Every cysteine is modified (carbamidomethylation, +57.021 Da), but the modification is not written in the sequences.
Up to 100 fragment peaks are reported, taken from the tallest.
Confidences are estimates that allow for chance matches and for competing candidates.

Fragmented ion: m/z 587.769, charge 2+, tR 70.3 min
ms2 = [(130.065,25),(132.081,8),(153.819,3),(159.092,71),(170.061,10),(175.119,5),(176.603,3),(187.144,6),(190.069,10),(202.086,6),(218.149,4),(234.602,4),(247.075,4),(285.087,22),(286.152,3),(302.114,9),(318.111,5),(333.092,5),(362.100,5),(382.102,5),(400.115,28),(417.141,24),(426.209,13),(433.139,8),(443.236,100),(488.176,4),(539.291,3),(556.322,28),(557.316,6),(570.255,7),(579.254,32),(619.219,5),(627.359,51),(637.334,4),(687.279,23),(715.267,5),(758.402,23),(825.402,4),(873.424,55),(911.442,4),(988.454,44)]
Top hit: WDDMALPNGR [99%]
Chemical formula: C50H75N15O16S; Intensity explained: 71%; Cleavages seen: 7 of 9; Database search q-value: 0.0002; Neutral mass: 1173.523 Da; Order not fixed by the main ion series: P7-G9
Marked peaks:
y4+ 443.236
imm W 159.092
y8+ 873.424
y6+ 627.359
y9+ 988.454
prec-NH3++ 579.254
y5+ 556.322
b3+ 417.141
y7+ 758.402
y4-NH3+ 426.209
b2+ 302.114
internal DDMA 433.139
internal DMA 318.111
internal DDM 362.100
y1+ 175.119
b5+ 619.219
internal DM 247.075
y5-NH3+ 539.291

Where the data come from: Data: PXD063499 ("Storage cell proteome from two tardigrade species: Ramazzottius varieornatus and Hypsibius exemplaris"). Species in the dataset: Ramazzottius varieornatus and Hypsibius exemplaris. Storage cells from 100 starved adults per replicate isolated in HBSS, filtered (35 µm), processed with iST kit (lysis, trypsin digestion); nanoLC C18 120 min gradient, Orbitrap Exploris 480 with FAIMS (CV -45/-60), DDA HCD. Experimental condition: material: storage cells; treatment: starved 48 h. Peptides were generated by digestion with trypsin. Which instrument and fragmentation? Orbitrap Exploris 480 and HCD.